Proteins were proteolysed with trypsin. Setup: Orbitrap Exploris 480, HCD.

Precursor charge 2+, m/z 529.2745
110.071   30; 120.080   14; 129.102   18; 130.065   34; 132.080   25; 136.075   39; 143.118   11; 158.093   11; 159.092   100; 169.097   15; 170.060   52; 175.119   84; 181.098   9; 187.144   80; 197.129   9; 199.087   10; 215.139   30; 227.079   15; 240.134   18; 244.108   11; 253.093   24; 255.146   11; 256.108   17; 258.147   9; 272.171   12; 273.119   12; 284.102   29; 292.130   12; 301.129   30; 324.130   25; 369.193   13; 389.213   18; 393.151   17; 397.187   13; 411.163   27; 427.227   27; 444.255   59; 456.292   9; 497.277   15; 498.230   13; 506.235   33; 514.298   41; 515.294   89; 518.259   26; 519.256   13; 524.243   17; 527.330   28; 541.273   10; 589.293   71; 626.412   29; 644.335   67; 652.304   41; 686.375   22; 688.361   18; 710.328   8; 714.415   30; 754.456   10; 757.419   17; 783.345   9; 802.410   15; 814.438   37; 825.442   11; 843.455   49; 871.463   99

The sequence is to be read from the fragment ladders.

The precursor sits at m/z 529.2745 with charge 2+, so the neutral mass is 1056.534 Da.

The y ladder begins at 19.018 (water plus a proton) and is read from the C-terminus:
y1 175.119: +156.101 = R
y(n) 444.255: +269.136 = residues left unassigned
y(n) 515.294: +71.039 = A
y(n) 644.335: +129.041 = E
y(n) 757.419: +113.084 = L/I
y(n) 814.438: +57.019 = G
y(n) 871.463: +57.025 = G
Remaining mass between the last y ion and MH+: 186.08 = W

b ions in order from the N-terminus, measured from a proton (1.007):
b2 244.108: +243.101 = a gap that may be D + Q, or E + N, or G + W (this step gives no order)
b3 301.129: +57.021 = G

What the steps support is WGGLEA[269.136]R; they leave the rest open. L = Leu or Ile.

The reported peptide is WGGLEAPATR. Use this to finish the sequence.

269.136 Da is PAT, whose residues add up to 269.138.
The whole peptide comes to 1056.535 Da, against 1056.534 measured.

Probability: 99%
Identified fragments:
158.093 → y1-NH3+
159.092 → W immonium
175.119 → y1+
240.134 → internal APA
244.108 → b2+
258.147 → y5++
301.129 → b3+
427.227 → y4-NH3+
444.255 → y4+
497.277 → y5-H2O+
515.294 → y5+
644.335 → y6+
757.419 → y7+
814.438 → y8+
871.463 → y9+
Probably mixed in: DHASIQMNVAEVDR [z=3] - b2+ 253.093, b3+ 324.130, y3+ 389.213, b4+ 411.163, y4+ 518.259, b5+ 524.243, y5+ 589.293, b6+ 652.304, y6+ 688.361, b7+ 783.345